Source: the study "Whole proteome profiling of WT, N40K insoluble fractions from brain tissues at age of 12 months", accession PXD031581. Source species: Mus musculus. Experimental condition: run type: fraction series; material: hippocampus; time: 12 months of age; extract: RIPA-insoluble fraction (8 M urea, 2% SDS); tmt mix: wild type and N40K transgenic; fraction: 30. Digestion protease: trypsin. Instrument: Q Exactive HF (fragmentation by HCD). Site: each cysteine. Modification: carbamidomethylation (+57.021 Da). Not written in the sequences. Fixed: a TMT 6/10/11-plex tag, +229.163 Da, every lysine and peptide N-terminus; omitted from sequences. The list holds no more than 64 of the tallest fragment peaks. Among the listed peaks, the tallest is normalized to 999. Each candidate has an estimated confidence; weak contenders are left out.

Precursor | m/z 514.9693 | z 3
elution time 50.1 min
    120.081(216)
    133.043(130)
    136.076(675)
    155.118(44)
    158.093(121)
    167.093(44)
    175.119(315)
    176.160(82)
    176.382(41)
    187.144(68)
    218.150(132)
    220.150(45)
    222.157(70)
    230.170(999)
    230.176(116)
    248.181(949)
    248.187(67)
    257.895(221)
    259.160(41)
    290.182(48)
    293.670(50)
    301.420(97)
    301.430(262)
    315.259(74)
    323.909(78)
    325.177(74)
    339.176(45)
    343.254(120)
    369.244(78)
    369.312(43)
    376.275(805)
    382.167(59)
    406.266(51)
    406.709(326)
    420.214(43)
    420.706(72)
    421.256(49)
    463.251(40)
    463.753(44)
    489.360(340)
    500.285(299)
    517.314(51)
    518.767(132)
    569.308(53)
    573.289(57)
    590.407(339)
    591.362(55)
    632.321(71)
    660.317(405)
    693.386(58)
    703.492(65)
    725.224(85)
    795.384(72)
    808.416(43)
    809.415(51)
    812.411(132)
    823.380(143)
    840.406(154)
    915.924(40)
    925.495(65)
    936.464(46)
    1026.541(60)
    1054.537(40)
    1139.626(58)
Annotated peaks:
376.275  y1
489.360  y2
590.407  y3
703.492  y4
517.314  b2
259.160  b2^2
339.176  b3^2
840.406  b4
420.706  b4^2
1054.537  b6
1139.626  y7-H2O
500.285  b2-NH3
660.317  b3-NH3
823.380  b4-NH3
936.464  b5-NH3
518.767  b6-H2O^2
812.411  a4
1026.541  a6
133.043  imm. C(cam)
136.076  imm. Y
230.170  intact tag
ID: RMCYLTIK
Conf.: 0.99
Alternative assignments: -
Molecular formula: C63[13C]8H121N15[15N]2O16S2 | Monoisotopic mass: 1541.8828 Da | Matched intensity: 52% | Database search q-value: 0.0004